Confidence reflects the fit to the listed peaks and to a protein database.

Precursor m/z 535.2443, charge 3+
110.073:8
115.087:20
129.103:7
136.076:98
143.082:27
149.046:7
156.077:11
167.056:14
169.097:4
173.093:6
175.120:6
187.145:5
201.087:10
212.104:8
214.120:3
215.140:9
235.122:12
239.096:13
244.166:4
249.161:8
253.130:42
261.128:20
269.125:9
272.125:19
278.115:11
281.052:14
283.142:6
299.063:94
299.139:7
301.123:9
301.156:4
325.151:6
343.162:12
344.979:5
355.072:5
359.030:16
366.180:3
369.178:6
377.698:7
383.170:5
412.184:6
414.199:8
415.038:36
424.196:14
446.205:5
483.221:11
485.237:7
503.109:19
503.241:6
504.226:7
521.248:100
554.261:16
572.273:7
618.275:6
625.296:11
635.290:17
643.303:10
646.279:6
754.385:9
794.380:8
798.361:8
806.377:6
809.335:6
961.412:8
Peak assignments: 156.08 (y1 +H) | 253.13 (y2 +P) | 424.20 (y4 +GN) | 521.25 (y5 +P) | 261.13 (y5^2+) | 635.29 (y6 +N) | 798.36 (y7 +Y) | 961.41 (y8 +Y) | 143.08 (b2 +AA) | 272.13 (b3 +E) | 343.16 (b4 +A) | 414.20 (b5 +A) | 485.24 (b6 +A) | 572.27 (b7 +S) | 643.30 (b8 +A) | 806.38 (b9 +Y) | 235.12 (y2-H2O) | 504.23 (y5-NH3) | 325.15 (b4-H2O) | 554.26 (b7-H2O) | 625.30 (b8-H2O) | 115.09 (a2) | 173.09 (internal AE-CO) | 201.09 (internal AE) | 212.10 (internal NP) | 214.12 (internal AAA) | 269.13 (internal NPG) | 278.12 (internal YN) | 366.18 (internal PGNP) | 383.17 (internal NPGN) | 110.07 (immonium H) | 136.08 (immonium Y)
Peptide call: AAEAAASAYYNPGNPH
Estimated probability: 0.99
Lower-ranked matches: nothing close
Formula: C70H98N20O24
Protein match: WW domain-binding protein 2 (WBP2, Q969T9)
Species: Homo sapiens
Stretches of unproven order: G13-N14

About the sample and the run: The sample was taken from Homo sapiens. The peptide ions were fragmented by HCD.